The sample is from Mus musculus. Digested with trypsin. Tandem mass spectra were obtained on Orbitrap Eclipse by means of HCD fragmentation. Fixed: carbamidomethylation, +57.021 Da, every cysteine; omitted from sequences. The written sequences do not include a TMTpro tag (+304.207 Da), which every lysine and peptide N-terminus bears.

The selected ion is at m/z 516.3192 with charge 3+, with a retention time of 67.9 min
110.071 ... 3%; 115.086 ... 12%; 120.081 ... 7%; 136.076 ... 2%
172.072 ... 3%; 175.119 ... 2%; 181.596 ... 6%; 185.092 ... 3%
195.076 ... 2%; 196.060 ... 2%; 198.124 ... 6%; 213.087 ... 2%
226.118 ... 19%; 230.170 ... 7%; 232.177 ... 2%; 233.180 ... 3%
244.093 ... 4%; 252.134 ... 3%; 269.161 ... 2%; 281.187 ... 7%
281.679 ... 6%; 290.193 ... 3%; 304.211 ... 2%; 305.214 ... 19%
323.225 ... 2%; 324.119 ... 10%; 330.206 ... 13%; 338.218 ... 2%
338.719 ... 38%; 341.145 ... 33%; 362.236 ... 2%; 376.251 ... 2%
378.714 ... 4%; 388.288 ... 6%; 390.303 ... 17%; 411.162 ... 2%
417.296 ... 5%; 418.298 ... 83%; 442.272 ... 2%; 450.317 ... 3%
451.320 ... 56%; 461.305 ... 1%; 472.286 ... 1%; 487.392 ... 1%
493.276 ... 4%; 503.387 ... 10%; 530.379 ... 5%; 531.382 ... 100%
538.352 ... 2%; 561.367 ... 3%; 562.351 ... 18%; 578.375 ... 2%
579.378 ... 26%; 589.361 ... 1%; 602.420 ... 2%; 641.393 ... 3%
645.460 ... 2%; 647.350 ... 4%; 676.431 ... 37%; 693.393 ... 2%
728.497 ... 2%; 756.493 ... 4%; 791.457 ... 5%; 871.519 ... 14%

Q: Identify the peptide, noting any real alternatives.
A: LLPQDPQK
Posterior probability: 0.99

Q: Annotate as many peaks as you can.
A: internal DP-CO 185.092, internal PQ-CO 198.124, internal DP 213.087, internal PQ 226.118, internal QD 244.093, y2-NH3 2+ 281.679, y2 2+ 290.193, whole tag 305.214, y3-NH3 2+ 330.206, y3 2+ 338.719, internal PQD 341.145, a1 390.303, b1 418.298, y1 451.320, a2 503.387, b2 531.382, y2-H2O 561.367, y2-NH3 562.351, y2 579.378, y3 676.431, a4 728.497, b4 756.493, y4 791.457, b5 871.519

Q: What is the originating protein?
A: Maleylacetoacetate isomerase (Gstz1, Q9WVL0), residues 88 to 95.

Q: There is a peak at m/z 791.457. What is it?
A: The peak at m/z 791.457 is y4: the last 4 residues (DPQK), charge 1+.

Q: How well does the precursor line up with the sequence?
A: The theoretical value, m/z 516.3198, yields a relative error of -1.2 ppm.